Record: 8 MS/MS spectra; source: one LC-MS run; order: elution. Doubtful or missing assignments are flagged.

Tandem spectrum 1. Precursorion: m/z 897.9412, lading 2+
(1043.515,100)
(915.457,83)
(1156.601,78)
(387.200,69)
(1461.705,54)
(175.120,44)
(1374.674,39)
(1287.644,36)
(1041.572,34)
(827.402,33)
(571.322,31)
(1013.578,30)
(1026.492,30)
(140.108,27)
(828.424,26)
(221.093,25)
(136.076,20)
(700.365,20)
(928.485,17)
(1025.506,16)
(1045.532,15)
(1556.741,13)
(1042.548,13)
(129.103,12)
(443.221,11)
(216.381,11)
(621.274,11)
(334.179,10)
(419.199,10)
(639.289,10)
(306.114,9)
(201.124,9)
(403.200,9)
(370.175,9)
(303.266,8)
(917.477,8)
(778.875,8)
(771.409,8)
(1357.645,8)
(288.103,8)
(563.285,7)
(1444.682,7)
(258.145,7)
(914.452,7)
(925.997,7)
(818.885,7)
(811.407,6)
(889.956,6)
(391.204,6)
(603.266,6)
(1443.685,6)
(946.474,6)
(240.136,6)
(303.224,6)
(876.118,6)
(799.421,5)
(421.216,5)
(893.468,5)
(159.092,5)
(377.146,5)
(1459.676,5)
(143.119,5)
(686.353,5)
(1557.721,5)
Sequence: YGISSMIQSQEK[Propionyl]PDR, probable
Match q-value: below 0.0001 | Residues whose order the peaks leave open: Y1-G2, P13-D14
Assigned peaks: 1043.515: y(8), 915.457: y(7), 1156.601: y(9), 387.200: y(3), 1461.705: y(12), 175.120: y(1), 1374.674: y(11), 1287.644: y(10), 571.322: y(4), 1026.492: y(8)-NH3, 828.424: y(6), 221.093: b(2), 136.076: imm Y, 700.365: y(5), 1025.506: y(8)-H2O, 621.274: b(6)-H2O, 334.179: b(3), 419.199: ISSM internal, 639.289: b(6), 306.114: SSM internal, 201.124: IS internal, 403.200: b(4)-H2O, 370.175: y(3)-NH3, 1357.645: y(11)-NH3, 288.103: SSM-H2O internal, 1444.682: y(12)-NH3, 258.145: GIS internal, 1443.685: y(12)-H2O, 240.136: GIS-H2O internal

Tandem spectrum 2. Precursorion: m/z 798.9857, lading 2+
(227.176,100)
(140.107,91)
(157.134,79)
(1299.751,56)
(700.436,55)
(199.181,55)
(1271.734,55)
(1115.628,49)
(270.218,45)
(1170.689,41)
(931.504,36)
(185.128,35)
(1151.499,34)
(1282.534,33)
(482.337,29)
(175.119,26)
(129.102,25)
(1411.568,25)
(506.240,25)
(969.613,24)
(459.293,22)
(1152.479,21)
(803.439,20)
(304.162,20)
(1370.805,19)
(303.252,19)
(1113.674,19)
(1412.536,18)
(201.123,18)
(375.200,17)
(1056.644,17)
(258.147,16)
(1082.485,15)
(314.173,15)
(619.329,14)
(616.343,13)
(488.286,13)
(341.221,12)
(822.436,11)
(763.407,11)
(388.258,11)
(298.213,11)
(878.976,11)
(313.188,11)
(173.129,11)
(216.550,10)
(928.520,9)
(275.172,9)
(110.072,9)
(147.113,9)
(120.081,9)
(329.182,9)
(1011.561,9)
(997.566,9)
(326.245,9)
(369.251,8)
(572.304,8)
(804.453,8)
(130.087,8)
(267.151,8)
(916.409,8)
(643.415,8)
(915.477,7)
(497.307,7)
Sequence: ILVTGGSGLVGK[Propionyl]AIQK, probable
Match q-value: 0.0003 | Residues whose order the peaks leave open: G8-V10
Assigned peaks: 227.176: b(2), 700.436: y(6), 199.181: a(2), 1271.734: y(13), 1170.689: y(12), 129.102: y(1)-H2O, 969.613: y(9), 459.293: y(4), 1370.805: y(14), 1113.674: y(11), 1056.644: y(10), 258.147: y(2)-NH3, 341.221: VGK[Propionyl] internal, 388.258: y(3), 313.188: GK[Propionyl]A internal, 275.172: y(2), 147.113: y(1), 326.245: b(3), 369.251: K[Propionyl]AI internal, 130.087: y(1)-NH3, 643.415: y(5), 497.307: K[Propionyl]AIQ internal

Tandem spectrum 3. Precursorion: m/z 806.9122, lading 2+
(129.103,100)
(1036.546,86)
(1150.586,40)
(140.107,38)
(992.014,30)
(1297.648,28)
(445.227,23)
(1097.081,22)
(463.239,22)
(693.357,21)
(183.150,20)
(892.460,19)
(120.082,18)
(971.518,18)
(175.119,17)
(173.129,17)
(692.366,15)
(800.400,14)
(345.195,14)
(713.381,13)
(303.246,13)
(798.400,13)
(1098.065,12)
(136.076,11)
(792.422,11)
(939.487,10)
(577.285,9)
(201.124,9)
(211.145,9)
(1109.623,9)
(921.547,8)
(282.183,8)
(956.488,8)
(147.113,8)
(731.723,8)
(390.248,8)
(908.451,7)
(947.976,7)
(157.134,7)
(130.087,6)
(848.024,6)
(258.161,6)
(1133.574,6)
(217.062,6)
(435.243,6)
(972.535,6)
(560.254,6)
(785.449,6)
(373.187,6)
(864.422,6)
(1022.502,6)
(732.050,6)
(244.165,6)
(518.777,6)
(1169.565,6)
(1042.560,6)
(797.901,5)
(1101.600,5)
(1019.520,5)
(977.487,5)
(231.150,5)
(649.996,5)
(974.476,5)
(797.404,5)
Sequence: MK[Propionyl]FNPFVTSDRSK, outside chance
Assigned peaks: 129.103: y(1)-H2O, 1036.546: y(9), 1150.586: y(10), 1297.648: y(11), 445.227: b(3)-H2O, 463.239: b(3), 693.357: y(6), 120.082: imm F, 798.400: parent-NH3++, 792.422: y(7), 939.487: y(8), 577.285: b(4), 147.113: y(1), 390.248: y(3), 130.087: y(1)-NH3, 1133.574: y(10)-NH3, 435.243: a(3), 560.254: b(4)-NH3, 518.777: y(9)++, 797.901: parent-H2O++, 1019.520: y(9)-NH3

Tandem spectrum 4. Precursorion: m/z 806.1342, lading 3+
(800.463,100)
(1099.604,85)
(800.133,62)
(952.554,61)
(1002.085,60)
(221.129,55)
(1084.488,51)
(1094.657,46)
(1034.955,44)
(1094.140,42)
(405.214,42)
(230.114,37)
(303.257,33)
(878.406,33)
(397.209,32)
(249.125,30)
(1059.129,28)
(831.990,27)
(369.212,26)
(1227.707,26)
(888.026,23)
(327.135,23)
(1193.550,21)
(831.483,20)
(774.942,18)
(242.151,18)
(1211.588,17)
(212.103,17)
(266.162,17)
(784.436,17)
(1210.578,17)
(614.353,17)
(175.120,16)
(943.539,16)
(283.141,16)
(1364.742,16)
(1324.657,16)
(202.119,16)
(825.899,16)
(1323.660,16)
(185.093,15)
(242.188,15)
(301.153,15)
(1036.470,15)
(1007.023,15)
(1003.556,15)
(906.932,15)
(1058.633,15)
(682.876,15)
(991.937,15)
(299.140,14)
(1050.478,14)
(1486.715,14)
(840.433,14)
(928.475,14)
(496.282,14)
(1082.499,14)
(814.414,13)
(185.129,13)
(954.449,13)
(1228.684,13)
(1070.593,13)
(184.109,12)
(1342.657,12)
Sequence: QTALVELLK[Propionyl]HKPKATEEQLK[Propionyl], probable
Residues whose order the peaks leave open: Q1-T2, P12-K20
Assigned peaks: 800.463: parent-NH3+++, 1099.604: y(9), 800.133: parent-H2O+++, 952.554: y(15)++, 1002.085: y(16)++, 1094.140: y(18)++, 230.114: b(2), 397.209: b(4)-NH3, 1059.129: y(17)++ M+1, 831.990: y(13)++ M+1, 1227.707: y(10), 888.026: y(14)++, 831.483: y(13)++, 774.942: y(12)++, 242.151: QL internal, 212.103: b(2)-H2O, 266.162: HK internal, 614.353: y(10)++, 943.539: y(15)-H2O++, 283.141: b(3)-H2O, 1364.742: y(11), 202.119: a(2), 301.153: b(3), 1058.633: y(17)++, 682.876: y(11)++, 496.282: b(5)-NH3, 185.129: y(1)-H2O

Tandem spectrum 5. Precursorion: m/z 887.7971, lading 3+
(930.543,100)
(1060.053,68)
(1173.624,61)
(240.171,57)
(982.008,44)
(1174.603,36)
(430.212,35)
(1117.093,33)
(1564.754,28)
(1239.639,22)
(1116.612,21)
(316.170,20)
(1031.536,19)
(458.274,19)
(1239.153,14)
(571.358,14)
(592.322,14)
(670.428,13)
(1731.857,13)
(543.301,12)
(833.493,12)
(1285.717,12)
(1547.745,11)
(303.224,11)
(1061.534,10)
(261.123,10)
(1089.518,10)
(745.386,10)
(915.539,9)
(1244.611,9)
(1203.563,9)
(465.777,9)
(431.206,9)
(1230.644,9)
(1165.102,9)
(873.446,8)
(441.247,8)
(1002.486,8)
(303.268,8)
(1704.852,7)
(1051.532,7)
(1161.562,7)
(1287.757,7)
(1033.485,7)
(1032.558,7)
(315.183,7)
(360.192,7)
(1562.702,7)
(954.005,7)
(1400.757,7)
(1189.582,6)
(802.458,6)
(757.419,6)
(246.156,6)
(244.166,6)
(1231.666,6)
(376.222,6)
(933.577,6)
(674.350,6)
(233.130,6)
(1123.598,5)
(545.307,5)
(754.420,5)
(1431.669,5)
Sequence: K[Propionyl]MNLGVGAYRDDNGK[Propionyl]PYVLPSVR, probable
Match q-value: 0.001 | Residues whose order the peaks leave open: G7-D11, N13-G14, P20-R23
Assigned peaks: 930.543: y(8), 1060.053: y(19)++, 1173.624: y(21)++, 982.008: y(17)++, 430.212: b(3), 1116.612: y(20)++, 316.170: b(2), 1031.536: y(18)++, 458.274: y(4), 1239.153: y(22)++, 571.358: y(5), 670.428: y(6), 1731.857: b(15), 543.301: b(4), 833.493: y(7), 1285.717: y(11), 1547.745: b(14), 261.123: PY internal, 1244.611: b(11)-NH3, 465.777: y(8)++, 1165.102: y(21)-NH3++, 441.247: y(4)-NH3, 1051.532: y(19)-NH3++, 360.192: PYV internal, 1400.757: y(12), 376.222: YVL internal, 233.130: PY-CO internal

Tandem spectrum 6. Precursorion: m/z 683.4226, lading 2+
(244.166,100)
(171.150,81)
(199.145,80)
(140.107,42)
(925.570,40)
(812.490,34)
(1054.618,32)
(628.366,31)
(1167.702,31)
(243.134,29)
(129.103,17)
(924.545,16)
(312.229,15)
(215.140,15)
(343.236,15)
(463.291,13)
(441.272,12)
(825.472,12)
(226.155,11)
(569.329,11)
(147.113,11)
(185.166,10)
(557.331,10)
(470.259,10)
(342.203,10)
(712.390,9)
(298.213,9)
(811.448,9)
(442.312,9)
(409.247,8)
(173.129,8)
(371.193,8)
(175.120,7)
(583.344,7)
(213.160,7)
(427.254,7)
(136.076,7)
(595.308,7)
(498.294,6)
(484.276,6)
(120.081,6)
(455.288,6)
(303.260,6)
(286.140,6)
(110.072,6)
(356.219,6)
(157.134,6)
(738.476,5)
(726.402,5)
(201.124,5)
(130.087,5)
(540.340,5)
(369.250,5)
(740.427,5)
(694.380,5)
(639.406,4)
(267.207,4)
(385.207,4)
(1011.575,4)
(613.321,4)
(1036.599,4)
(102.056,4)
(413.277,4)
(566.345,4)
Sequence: VVLELK[Propionyl]ADVVPK, probable
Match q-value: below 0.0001 | Residues whose order the peaks leave open: none
Assigned peaks: 244.166: y(2), 171.150: a(2), 199.145: b(2), 925.570: y(8), 812.490: y(7), 1054.618: y(9), 628.366: y(6), 1167.702: y(10), 243.134: LE internal, 129.103: y(1)-H2O, 924.545: b(8), 312.229: b(3), 215.140: LE-CO internal, 343.236: y(3), 463.291: y(8)++, 441.272: b(4), 226.155: y(2)-H2O, 147.113: y(1), 185.166: VL-CO internal, 557.331: y(5), 470.259: K[Propionyl]ADV internal, 342.203: VLE internal, 298.213: LK[Propionyl] internal, 409.247: ELK[Propionyl]-H2O internal, 371.193: K[Propionyl]AD internal, 213.160: VL internal, 427.254: ELK[Propionyl] internal, 498.294: ELK[Propionyl]A internal, 484.276: LK[Propionyl]AD internal, 455.288: VLEL internal, 286.140: ADV internal, 356.219: LEL internal, 738.476: b(6), 130.087: y(1)-NH3, 540.340: LELK[Propionyl] internal, 369.250: LK[Propionyl]A internal, 385.207: ADVV internal, 1036.599: y(9)-H2O, 102.056: imm E, 413.277: a(4)

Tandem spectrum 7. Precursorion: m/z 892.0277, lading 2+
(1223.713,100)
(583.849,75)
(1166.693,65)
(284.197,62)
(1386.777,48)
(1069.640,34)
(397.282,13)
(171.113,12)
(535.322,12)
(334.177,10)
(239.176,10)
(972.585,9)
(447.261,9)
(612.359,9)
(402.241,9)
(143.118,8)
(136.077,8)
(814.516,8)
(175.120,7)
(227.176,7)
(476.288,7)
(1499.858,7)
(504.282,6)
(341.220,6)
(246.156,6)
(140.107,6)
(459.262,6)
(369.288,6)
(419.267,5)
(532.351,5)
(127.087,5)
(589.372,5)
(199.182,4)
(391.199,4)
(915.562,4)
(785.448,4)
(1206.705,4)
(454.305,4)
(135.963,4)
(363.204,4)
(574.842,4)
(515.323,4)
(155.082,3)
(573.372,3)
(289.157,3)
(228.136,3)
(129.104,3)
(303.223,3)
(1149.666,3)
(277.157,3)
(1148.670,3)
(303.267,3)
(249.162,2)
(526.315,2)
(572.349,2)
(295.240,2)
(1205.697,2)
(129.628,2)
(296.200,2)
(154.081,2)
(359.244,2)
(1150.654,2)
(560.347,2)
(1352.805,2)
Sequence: GILLYGPPGTGK[Propionyl]TLIAR, probable
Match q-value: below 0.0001 | Residues whose order the peaks leave open: G1-I2, G11-K12, T13-L14
Assigned peaks: 1223.713: y(12), 583.849: y(11)++, 1166.693: y(11), 284.197: b(3), 1386.777: y(13), 1069.640: y(10), 397.282: b(4), 171.113: b(2), 535.322: y(10)++, 334.177: LYG internal, 972.585: y(9), 447.261: LLYG internal, 612.359: y(12)++, 143.118: a(2), 136.077: imm Y, 814.516: y(7), 175.120: y(1), 227.176: IL internal, 1499.858: y(14), 246.156: y(2), 369.288: a(4), 532.351: a(5), 127.087: GP-CO internal, 199.182: IL-CO internal, 915.562: y(8), 574.842: y(11)-H2O++, 155.082: GP internal, 573.372: y(5), 1149.666: y(11)-NH3, 277.157: LY internal, 249.162: LY-CO internal, 526.315: y(10)-H2O++, 1205.697: y(12)-H2O, 359.244: y(3), 560.347: b(5)

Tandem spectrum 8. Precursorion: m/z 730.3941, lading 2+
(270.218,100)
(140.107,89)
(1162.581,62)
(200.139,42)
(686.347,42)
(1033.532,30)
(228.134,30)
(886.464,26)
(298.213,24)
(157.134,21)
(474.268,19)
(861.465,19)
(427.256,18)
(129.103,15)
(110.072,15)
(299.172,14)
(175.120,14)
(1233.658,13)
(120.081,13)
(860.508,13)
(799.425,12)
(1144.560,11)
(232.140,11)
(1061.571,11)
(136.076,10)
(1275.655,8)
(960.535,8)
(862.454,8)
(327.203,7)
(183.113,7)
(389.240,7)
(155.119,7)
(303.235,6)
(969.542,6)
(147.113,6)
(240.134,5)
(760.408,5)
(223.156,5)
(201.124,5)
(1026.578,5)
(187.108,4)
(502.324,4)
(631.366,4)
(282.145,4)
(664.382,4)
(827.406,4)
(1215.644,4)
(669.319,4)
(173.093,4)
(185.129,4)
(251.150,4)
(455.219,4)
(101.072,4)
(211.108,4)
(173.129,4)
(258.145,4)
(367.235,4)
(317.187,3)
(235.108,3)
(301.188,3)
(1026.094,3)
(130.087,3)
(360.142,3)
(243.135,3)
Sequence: K[Propionyl]IEFSLPDLEGR, probable
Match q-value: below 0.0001 | Residues whose order the peaks leave open: P7-D8, L9-E10
Assigned peaks: 270.218: a(2), 1162.581: y(10), 686.347: y(6), 1033.532: y(9), 886.464: y(8), 298.213: b(2), 157.134: a(1), 474.268: y(4), 427.256: b(3), 175.120: y(1), 120.081: imm F, 799.425: y(7), 1144.560: y(10)-H2O, 232.140: y(2), 1275.655: y(11), 183.113: SL-H2O internal, 201.124: SL internal, 669.319: y(6)-NH3, 173.129: SL-CO internal, 235.108: FS internal, 243.135: IE internal

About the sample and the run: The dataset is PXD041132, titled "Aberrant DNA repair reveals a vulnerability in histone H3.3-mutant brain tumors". The sample analysed here came from Homo sapiens. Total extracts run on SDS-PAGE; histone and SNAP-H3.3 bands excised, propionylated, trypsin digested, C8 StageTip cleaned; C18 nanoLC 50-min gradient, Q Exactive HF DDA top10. Conditions of this sample: strain: U2OS; material: cells (histone gel bands from total extract). Enzyme: trypsin. Setup: Q Exactive HF, HCD.